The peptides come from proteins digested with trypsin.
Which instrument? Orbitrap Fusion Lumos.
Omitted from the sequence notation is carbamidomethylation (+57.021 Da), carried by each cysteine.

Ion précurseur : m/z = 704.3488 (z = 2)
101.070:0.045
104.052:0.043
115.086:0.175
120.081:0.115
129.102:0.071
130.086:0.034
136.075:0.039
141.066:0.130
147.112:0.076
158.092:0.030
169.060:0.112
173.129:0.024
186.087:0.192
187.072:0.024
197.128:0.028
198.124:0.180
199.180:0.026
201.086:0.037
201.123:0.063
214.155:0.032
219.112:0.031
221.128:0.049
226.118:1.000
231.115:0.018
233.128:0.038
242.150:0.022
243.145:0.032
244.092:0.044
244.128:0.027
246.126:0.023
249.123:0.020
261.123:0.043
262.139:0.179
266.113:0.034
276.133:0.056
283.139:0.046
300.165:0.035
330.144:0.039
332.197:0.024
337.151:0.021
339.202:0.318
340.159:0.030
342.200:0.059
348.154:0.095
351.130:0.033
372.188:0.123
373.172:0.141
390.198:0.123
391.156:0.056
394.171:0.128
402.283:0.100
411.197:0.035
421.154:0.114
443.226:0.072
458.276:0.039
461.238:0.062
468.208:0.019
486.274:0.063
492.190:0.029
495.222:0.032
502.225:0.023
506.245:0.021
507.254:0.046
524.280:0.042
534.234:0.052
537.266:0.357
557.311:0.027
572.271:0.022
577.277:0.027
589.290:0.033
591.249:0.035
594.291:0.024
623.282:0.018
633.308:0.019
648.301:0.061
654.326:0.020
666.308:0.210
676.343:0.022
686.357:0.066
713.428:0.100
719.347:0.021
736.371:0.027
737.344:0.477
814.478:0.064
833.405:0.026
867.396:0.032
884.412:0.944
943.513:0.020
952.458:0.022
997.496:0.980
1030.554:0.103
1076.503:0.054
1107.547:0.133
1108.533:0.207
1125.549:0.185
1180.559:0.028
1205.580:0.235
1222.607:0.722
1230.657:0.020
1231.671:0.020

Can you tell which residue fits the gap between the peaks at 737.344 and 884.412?
Subtraction gives 147.068, which matches the residue mass of phenylalanine (F) (147.068).

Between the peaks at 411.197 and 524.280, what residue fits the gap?
Observed 113.083, residue mass 113.084, matched to leucine or isoleucine (L/I).

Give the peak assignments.
101.07 → Q immonium
120.08 → F immonium
129.10 → y1-H2O+
130.09 → y1-NH3+
147.11 → y1+
158.09 → a2+
169.06 → b2-NH3+
186.09 → b2+
198.12 → PQ-CO internal
201.09 → AE internal
214.16 → QL-CO internal
219.11 → FA internal
226.12 → PQ internal
242.15 → QL internal
244.09 → QD internal
244.13 → y2-H2O+
262.14 → y2+
266.11 → b3-NH3+
276.13 → FQ internal
283.14 → b3+
330.14 → FAE-H2O internal
332.20 → LFA internal
339.20 → PQL internal
340.16 → NPQ internal
348.15 → FAE internal
372.19 → y3-H2O+
373.17 → y3-NH3+
390.20 → y3+
394.17 → b4-NH3+
411.20 → b4+
461.24 → LFAE internal
495.22 → FAEF internal
507.25 → b5-NH3+
524.28 → b5+
537.27 → y4+
648.30 → y5-H2O+
654.33 → b6-NH3+
666.31 → y5+
737.34 → y6+
884.41 → y7+
997.50 → y8+
1107.55 → y9-H2O+
1108.53 → y9-NH3+
1125.55 → y9+
1205.58 → y10-NH3+
1222.61 → y10+

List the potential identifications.
ANPQLFAEFQDK - very high, 99%

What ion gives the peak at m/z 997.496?
At m/z 997.496: y8+, corresponding to the last 8 residues (LFAEFQDK), charge 1+.

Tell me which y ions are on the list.
y1, y2, y3, y4, y5, y6, y7, y8, y9 and y10.